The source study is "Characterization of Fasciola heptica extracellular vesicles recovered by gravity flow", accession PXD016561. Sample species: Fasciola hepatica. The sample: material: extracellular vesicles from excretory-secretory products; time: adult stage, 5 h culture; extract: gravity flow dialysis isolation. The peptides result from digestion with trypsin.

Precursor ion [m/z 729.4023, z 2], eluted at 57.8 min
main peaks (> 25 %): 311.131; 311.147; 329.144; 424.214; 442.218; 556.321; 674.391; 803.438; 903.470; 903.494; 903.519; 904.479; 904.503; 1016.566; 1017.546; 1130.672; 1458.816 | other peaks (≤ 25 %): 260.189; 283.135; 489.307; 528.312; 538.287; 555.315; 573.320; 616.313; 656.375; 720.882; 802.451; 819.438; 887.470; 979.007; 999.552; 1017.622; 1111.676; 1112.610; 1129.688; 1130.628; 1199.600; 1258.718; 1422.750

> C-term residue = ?
Lysine [K].

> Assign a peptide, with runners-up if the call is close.
EAQLLTQNATQLK 99%

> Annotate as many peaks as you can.
y4+ (489.307); y6+ (674.391); y7+ (802.451); y8+ (903.494); y9+ (1016.566); b3+ (329.144); b5+ (555.315); y6-H2O+ (656.375); y9-NH3+ (999.552); y10-NH3+ (1112.610); y10-H2O++ (556.321); b3-H2O+ (311.131); b4-H2O+ (424.214); b5-NH3+ (538.287); parent-NH3++ (720.882)